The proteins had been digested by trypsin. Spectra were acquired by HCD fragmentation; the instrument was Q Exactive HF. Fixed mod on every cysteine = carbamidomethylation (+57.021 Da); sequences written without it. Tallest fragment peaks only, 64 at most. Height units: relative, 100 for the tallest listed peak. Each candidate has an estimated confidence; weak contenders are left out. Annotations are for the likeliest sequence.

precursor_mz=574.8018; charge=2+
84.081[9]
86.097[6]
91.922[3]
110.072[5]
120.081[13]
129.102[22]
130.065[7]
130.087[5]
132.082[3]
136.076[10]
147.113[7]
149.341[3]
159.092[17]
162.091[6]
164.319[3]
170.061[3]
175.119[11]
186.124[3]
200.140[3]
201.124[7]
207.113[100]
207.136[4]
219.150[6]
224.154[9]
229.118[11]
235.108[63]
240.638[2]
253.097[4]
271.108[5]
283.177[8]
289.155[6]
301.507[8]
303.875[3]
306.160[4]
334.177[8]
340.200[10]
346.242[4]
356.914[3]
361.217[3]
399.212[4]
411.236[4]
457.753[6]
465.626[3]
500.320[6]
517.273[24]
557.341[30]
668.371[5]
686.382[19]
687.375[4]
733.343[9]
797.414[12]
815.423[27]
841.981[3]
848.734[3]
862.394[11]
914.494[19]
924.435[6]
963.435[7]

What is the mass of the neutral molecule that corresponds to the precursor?
1147.589 Da, which is the difference m/z − 1.00728 multiplied by 2.

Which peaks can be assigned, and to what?
a2 207.113 | b2 235.108 | y6 557.341 | y8 815.423 | y1-H2O 129.102 | y9 914.494 | y7 686.382 | imm F 120.081 | y8-H2O 797.414 | internal VE 229.118 | internal GPGK 340.200 | imm K-NH3 84.081 | b3 334.177 | internal PGK 283.177 | y1 147.113 | y2-NH3 201.124 | y5 500.320 | y9++ 457.753 | y1-NH3 130.087 | y7-H2O 668.371 | y8-H2O++ 399.212 | y3 346.242 | internal GK 186.124 | y2-H2O 200.140

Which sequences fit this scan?
- SFVEEGPGKAK | 0.99

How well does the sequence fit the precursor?
We calculate m/z 574.8009, so the error is +1.5 ppm.

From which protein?
Enoyl-CoA hydratase-related protein (OGH68_25760, A0ABY6IED3), residues 243 to 253.